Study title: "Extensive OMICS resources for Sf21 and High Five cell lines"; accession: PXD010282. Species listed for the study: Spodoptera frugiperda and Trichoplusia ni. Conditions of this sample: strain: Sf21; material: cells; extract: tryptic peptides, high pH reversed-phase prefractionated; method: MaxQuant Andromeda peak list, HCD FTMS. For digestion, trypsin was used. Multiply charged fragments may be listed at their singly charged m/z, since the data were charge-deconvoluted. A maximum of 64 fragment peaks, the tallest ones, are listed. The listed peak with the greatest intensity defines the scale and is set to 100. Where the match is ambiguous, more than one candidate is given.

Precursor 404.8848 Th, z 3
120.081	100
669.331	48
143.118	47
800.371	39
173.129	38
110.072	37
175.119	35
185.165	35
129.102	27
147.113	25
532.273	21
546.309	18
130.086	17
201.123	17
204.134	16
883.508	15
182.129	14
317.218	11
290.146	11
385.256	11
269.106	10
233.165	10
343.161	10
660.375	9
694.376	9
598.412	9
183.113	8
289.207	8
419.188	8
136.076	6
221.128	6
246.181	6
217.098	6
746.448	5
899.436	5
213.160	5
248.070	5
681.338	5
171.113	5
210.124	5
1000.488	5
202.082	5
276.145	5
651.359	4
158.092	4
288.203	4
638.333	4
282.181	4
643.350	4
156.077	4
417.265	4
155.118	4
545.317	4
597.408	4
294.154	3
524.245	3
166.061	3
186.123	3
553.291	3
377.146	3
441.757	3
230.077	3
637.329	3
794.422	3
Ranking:
1. LVTVMHLEDR (confidence 0.99)
Modifications: none
Error: -0.6 ppm
Matched intensity: 31%
Backbone bonds with an ion: 8 of 9
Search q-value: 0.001
Protein match: DNA replication ATP-dependent helicase/nuclease DNA2 (SFRICE_006638, A0A2H1W1W0)
Taxon: Spodoptera frugiperda
Precursor neutral mass: 1211.633 Da
Assignments:
ion	m/z
imm. H	110.072
y1-NH3	158.092
y1	175.119
a2	185.165
b2	213.160
y2	290.146
y3	419.188
y4	532.273
y5	669.331
y6	800.371
y7	899.436
y8	1000.488